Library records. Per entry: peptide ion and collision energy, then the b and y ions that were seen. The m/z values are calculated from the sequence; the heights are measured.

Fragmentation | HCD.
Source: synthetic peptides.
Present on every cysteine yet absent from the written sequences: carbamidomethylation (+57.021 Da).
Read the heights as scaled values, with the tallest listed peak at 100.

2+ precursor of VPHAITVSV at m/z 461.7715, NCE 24
  118.086	33 y1
  205.118	100 y2
  304.187	3 y3
  310.182	1 b6^2
  334.187	1 b3
  359.716	3 b7^2
  403.232	11 b8^2
  405.234	6 y4
  518.318	13 y5
  619.356	21 b6
  718.425	47 b7
  805.457	39 b8
  823.467	2 y8

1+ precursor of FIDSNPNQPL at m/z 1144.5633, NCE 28
  132.102	6 y1
  229.155	10 y2
  261.160	8 b2
  357.213	12 y3
  376.187	12 b3
  463.219	4 b4
  471.256	2 y4
  568.309	100 y5
  577.262	35 b5
  674.314	6 b6
  682.352	7 y6
  788.357	21 b7
  916.416	93 b8
  1013.469	3 b9

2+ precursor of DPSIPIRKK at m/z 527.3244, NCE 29
  147.113	5 y1
  213.087	6 b2
  275.208	1 y2
  300.119	19 b3
  321.227	3 y5^2
  377.769	2 y6^2
  413.203	3 b4
  421.285	4 y7^2
  431.309	1 y3
  469.811	79 y8^2
  641.446	100 y5
  754.530	7 y6
  841.562	11 y7
  907.536	2 b8

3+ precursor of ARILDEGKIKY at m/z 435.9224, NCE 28
  182.081	41 y1
  228.146	9 b2
  276.181	3 y4^2
  285.174	4 b5^2
  304.692	46 y5^2
  310.176	14 y2
  341.230	22 b3
  349.695	1 b6^2
  369.213	30 y6^2
  423.260	16 y3
  426.727	4 y7^2
  442.253	3 b8^2
  454.314	19 b4
  483.269	1 y8^2
  498.795	16 b9^2
  539.811	2 y9^2
  551.355	5 y4
  562.843	28 b10^2
  569.341	100 b5
  608.377	17 y5
  698.383	23 b6
  737.419	7 y6
  755.405	13 b7
  852.446	6 y7
  883.500	11 b8
  996.584	6 b9

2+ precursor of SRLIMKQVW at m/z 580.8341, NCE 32
  205.097	52 y1
  244.140	6 b2
  304.166	35 y2
  357.224	7 b3
  365.226	3 b6^2
  429.255	72 b7^2
  432.224	2 y3
  470.309	23 b4
  478.789	82 b8^2
  560.319	5 y4
  601.349	62 b5
  691.360	3 y5
  729.444	100 b6
  857.503	52 b7
  956.571	13 b8

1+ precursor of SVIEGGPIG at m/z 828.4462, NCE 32
  187.108	25 b2
  189.123	7 y2
  286.176	100 y3
  300.192	20 b3
  343.198	25 y4
  400.219	11 y5
  429.234	6 b4
  486.256	3 b5
  529.262	12 y6
  543.277	9 b6
  640.330	5 b7
  642.346	9 y7
  753.414	3 b8

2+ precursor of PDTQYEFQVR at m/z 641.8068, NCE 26
  175.119	25 y1
  213.087	100 b2
  274.187	17 y2
  314.135	46 b3
  402.246	20 y3
  442.193	41 b4
  485.243	2 y7^2
  535.767	8 y8^2
  549.314	46 y4
  605.257	15 b5
  678.357	67 y5
  734.299	8 b6
  841.420	95 y6
  881.368	2 b7
  969.479	30 y7
  1009.426	3 b8
  1070.526	50 y8
  1108.495	2 b9
  1185.553	37 y9

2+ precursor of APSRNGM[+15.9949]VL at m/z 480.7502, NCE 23
  132.102	9 y1
  169.097	7 b2
  231.170	21 y2
  365.669	46 b7^2
  412.230	5 b4
  415.203	100 b8^2
  445.232	70 y8^2
  526.273	4 b5
  583.295	2 b6
  705.371	2 y6
  730.330	43 b7
  792.403	23 y7
  829.398	21 b8
  889.456	5 y8

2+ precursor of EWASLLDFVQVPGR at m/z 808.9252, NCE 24
  175.119	4 y1
  316.129	12 b2
  329.193	100 y3
  387.166	10 b3
  428.262	26 y4
  474.198	6 b4
  556.320	27 y5
  587.282	11 b5
  655.389	22 y6
  700.366	11 b6
  802.457	26 y7
  815.393	8 b7
  917.484	68 y8
  962.462	9 b8
  1030.568	67 y9
  1061.530	10 b9
  1143.652	16 y10
  1189.589	15 b10
  1230.684	29 y11
  1288.657	22 b11
  1301.721	17 y12

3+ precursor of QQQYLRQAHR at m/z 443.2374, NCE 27
  175.119	19 y1
  257.124	5 b2
  312.178	5 y2
  334.191	24 y5^2
  383.215	4 y3
  390.733	46 y6^2
  472.265	81 y7^2
  511.274	8 y4
  536.294	100 y8^2
  577.297	2 b9^2
  600.323	19 y9^2

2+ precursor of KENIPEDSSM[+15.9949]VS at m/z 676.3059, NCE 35
  106.050	5 y1
  205.118	32 y2
  258.145	19 b2
  352.154	6 y3
  356.187	2 b6^2
  372.188	12 b3
  413.701	6 b7^2
  439.186	2 y4
  457.217	3 b8^2
  485.272	100 b4
  500.733	2 b9^2
  574.250	3 b10^2
  582.325	3 b5
  623.785	1 b11^2
  711.367	11 b6
  826.394	12 b7
  867.340	21 y8
  913.426	9 b8
  1000.458	13 b9
  1147.494	18 b10